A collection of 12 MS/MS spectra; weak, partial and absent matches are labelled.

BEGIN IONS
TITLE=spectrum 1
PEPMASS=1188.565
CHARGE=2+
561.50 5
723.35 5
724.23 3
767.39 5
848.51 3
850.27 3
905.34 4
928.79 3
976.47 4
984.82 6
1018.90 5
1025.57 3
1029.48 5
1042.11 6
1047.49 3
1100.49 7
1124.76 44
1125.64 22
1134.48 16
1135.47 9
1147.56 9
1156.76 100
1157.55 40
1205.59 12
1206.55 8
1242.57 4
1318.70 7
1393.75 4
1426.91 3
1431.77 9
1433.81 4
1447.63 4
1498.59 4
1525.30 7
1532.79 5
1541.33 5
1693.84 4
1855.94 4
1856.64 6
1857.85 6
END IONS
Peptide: M(ox)M(ox)ILYC(cam)TLLASAQSEAEKER
Assignment confidence: 0.99
Explained peaks: 561.50 -> y4 | 848.51 -> y7 | 976.47 -> y8 | 1029.48 -> y9-H2O | 1047.49 -> y9 | 1134.48 -> y10 | 1135.47 -> y10+i | 1205.59 -> y11 | 1206.55 -> y11+i | 1242.57 -> b10 | 1318.70 -> y12 | 1431.77 -> y13 | 1532.79 -> y14 | 1855.94 -> y16

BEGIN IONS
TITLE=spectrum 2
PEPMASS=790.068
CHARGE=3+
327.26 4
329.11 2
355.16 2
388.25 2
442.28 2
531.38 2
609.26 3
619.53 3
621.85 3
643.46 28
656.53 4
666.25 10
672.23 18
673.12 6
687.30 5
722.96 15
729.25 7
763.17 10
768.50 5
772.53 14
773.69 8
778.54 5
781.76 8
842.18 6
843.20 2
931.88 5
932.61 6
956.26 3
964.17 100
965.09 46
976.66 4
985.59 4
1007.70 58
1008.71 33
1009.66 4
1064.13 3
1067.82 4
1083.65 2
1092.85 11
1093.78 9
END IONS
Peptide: AIGLSPM(ox)SFPTADLTLKM(ox)ESAR
Assignment confidence: 0.90
Explained peaks: 327.26 -> a4 | 355.16 -> b4 | 442.28 -> b5 | 609.26 -> y5 | 643.46 -> y17^3 or b13-H2O^2 | 666.25 -> y18-H2O^3 | 672.23 -> y18^3 | 722.96 -> y20-H2O^3 | 842.18 -> y15^2 | 964.17 -> y17^2 | 1007.70 -> y18^2 | 1064.13 -> y19^2 | 1092.85 -> y20^2

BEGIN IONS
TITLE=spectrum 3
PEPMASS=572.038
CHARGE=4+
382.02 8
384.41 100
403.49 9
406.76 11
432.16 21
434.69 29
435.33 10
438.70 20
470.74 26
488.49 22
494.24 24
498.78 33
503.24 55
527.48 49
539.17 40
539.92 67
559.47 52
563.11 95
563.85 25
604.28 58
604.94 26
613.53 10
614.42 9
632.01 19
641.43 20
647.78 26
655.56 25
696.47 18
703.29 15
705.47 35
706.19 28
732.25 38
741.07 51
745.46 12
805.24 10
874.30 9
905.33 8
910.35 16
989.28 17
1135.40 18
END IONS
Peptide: TKEM(ox)EGLADSGPGGAGRPAAVAAR
Assignment confidence: 0.90
Explained peaks: 384.41 -> y13^3 | 403.49 -> y14^3 or b7^2 | 434.69 -> y9^2 | 438.70 -> b8^2 | 470.74 -> y16^3 or y10^2 | 498.78 -> y11^2 | 527.48 -> y12^2 | 539.92 -> b10^2 | 604.28 -> y14^2 | 647.78 -> y15^2 | 655.56 -> y7 | 696.47 -> y16-H2O^2 | 705.47 -> y16^2 | 741.07 -> y17^2 | 805.24 -> b7 | 1135.40 -> b11

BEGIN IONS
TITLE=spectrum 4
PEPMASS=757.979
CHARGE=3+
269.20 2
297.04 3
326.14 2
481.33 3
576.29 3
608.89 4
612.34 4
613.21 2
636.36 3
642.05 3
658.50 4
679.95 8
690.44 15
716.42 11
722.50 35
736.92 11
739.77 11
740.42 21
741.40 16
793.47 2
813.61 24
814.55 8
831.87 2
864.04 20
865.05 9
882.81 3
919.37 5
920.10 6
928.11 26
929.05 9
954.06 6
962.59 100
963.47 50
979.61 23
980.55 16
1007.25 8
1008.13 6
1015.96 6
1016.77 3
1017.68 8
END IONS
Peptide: (pyro)-QPDKEFSFM(ox)DEEEEDEIR
Assignment confidence: 0.85
Runners-up: another sequence or form - 0.15
Explained peaks: 919.37 -> y7 | 928.11 -> b15^2 | 962.59 -> b8 | 963.47 -> b8+i

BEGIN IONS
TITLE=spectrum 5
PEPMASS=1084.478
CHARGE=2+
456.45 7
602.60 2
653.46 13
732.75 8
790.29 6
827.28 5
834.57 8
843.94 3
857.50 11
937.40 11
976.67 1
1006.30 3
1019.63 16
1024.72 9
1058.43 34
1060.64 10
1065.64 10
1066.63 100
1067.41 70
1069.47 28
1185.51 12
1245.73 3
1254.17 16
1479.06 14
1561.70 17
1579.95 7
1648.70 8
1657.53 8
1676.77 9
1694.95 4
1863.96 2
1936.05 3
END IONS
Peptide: EKTDDTSGEDNDEKEAVASK
Assignment confidence: 0.90
Explained peaks: 456.45 -> b4-H2O | 732.75 -> y7 | 834.57 -> b8 | 976.67 -> y9 | 1060.64 -> b10-H2O | 1479.06 -> y14 | 1579.95 -> y15 | 1676.77 -> b15-NH3 | 1694.95 -> y16 | 1863.96 -> b17

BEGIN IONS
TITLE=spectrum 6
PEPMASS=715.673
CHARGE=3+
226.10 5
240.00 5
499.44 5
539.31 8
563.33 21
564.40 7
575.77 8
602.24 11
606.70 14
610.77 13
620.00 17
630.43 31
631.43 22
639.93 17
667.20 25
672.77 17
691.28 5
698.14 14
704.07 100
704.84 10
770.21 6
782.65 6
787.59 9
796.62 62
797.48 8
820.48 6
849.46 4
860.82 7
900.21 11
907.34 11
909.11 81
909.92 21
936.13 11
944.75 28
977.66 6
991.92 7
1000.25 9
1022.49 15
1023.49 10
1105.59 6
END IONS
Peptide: EQAPKPSEQKDSEQGSGQSK
Assignment confidence: 0.99
Explained peaks: 240.00 -> b2-H2O | 563.33 -> y6 | 564.40 -> y6+i | 575.77 -> y11^2 | 606.70 -> y17^3 | 610.77 -> b11-H2O^2 | 620.00 -> b11^2 | 630.43 -> y18^3 | 639.93 -> y12^2 | 672.77 -> y19^3 | 691.28 -> y7 | 704.07 -> y13^2 | 787.59 -> y15-H2O^2 | 796.62 -> y15^2 | 849.46 -> b8-H2O | 860.82 -> y16^2 | 900.21 -> y17-H2O^2 | 907.34 -> y9 | 909.11 -> y17^2 | 944.75 -> y18^2 | 977.66 -> b9-H2O | 1022.49 -> y10 | 1023.49 -> y10+i | 1105.59 -> b10-H2O

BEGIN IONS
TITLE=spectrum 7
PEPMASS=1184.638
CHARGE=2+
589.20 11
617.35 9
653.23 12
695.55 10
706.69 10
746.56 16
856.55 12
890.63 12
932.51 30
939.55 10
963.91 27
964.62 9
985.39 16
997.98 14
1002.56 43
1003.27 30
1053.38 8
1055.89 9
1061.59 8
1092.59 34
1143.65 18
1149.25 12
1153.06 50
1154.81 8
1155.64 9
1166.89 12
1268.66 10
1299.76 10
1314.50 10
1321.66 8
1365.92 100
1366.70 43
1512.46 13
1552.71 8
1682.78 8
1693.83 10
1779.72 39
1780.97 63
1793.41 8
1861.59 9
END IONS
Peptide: ALLGSM(ox)PGLM(ox)PPGLLAAAVSGLGSR
Assignment confidence: 0.90
Explained peaks: 589.20 -> b6 | 746.56 -> y8 | 856.55 -> b9 | 890.63 -> y19^2 | 963.91 -> y20^2 | 985.39 -> b10-H2O | 1003.27 -> b10 | 1092.59 -> y23^2 | 1149.25 -> y24^2 | 1268.66 -> y14 | 1365.92 -> y15 | 1682.78 -> y18 | 1693.83 -> b18 | 1779.72 -> y19

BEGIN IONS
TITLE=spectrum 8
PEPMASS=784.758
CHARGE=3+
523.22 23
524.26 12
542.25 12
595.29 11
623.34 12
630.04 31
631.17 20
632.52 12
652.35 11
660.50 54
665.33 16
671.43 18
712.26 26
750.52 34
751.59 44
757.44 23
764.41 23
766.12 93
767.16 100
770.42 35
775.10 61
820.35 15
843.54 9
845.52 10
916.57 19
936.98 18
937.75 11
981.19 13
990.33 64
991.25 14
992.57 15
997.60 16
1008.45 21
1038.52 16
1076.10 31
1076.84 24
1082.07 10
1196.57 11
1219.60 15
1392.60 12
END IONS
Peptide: ILM(ox)TELRTLATGYEVDGGKLR
Assignment confidence: 0.55
Runners-up: another sequence or form - 0.45
Explained peaks: 630.04 -> b11^2 | 660.50 -> y18^3 | 845.52 -> b15-H2O^2 or a7 | 981.19 -> y18-H2O^2 | 990.33 -> y18^2

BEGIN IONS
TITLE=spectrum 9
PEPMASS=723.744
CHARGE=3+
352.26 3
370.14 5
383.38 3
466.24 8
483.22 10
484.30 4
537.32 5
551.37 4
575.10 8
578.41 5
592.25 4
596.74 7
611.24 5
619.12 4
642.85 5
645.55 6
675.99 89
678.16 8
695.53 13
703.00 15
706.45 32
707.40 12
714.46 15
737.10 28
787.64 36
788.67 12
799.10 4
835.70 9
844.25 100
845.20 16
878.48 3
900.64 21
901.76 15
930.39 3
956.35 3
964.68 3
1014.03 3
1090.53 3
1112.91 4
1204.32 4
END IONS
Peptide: SGPQILTPLGDRFVIPPHPK
Assignment confidence: 0.90
Explained peaks: 352.26 -> b4-H2O | 370.14 -> b4 | 466.24 -> b5-NH3 | 483.22 -> b5 | 484.30 -> b5+i | 578.41 -> b6-H2O | 675.99 -> y18^3 | 737.10 -> y13^2 | 787.64 -> y14^2 or y7 | 844.25 -> y15^2 | 900.64 -> y16^2 | 1090.53 -> y9

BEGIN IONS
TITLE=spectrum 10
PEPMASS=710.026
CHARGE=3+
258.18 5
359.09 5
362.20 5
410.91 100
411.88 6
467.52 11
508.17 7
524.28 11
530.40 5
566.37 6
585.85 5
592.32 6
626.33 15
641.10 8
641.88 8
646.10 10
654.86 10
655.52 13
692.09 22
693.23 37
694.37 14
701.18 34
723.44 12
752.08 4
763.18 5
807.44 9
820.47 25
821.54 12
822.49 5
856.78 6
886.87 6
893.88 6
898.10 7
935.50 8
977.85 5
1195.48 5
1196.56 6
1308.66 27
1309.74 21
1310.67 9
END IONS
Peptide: SSC(cam)GSVLFHGYLPPPGIPSR
Assignment confidence: 0.90
Explained peaks: 359.09 -> y3 | 362.20 -> y7^2 | 410.91 -> y8^2 | 467.52 -> y9^2 | 626.33 -> y6 | 646.10 -> y12^2 or b12-H2O^2 | 654.86 -> b12^2 | 723.44 -> y7 | 752.08 -> b14^2 | 820.47 -> y8 | 821.54 -> y8+i | 1195.48 -> b11 | 1308.66 -> b12 | 1309.74 -> b12+i

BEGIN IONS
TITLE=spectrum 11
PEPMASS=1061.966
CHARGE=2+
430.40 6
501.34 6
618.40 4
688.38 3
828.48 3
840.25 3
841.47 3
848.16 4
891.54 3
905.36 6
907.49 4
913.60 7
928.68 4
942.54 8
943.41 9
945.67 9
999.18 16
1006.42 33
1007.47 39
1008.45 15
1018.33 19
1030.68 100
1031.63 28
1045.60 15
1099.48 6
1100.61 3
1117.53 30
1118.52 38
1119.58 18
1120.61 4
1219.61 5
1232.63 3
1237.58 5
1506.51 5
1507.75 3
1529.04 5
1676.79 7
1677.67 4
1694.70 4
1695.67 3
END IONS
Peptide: AYHM(ox)VC(cam)LDPDM(ox)EKAPEGK
Assignment confidence: 0.90
Explained peaks: 430.40 -> y4 | 618.40 -> b5 | 891.54 -> b7 | 905.36 -> y8 | 1006.42 -> b8 | 1099.48 -> y10-H2O | 1117.53 -> y10 | 1232.63 -> y11 | 1676.79 -> b14-NH3 | 1677.67 -> b14-NH3+i

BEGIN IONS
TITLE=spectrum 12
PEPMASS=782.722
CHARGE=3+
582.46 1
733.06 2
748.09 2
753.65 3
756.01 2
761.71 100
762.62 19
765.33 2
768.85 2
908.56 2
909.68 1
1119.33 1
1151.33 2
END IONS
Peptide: VLEKC(cam)GHLC(cam)PAPC(cam)HDQALIK
Assignment confidence: 0.60
Runners-up: another sequence or form - 0.40
Explained peaks: 761.71 -> b13^2 or y13^2

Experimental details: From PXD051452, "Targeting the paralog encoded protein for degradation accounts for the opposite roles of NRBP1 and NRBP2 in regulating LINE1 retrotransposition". The origin of the sample is Homo sapiens. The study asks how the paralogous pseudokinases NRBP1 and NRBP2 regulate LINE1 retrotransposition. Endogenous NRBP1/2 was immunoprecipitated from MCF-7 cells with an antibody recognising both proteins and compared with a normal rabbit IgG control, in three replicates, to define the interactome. For digestion, trypsin was used. Fragment m/z values are accurate only to about 0.5.